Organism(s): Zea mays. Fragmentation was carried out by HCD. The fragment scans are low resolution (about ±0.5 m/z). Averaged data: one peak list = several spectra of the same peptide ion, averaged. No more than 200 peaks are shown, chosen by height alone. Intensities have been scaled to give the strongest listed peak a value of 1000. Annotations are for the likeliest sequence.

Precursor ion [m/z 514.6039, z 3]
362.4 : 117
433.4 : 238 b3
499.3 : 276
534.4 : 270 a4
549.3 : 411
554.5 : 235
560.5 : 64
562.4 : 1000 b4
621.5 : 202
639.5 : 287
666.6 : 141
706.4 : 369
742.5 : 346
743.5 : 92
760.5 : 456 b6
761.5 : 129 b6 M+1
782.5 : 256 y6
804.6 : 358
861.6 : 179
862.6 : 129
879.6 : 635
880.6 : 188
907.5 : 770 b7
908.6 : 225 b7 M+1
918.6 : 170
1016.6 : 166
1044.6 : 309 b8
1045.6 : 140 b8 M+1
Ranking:
1. RYIEPTFHHVSR | 90%
PTMs: none | Share of listed intensity explained: 46% | Stretches of unproven order: R1-I3, P5-T6, H9-R12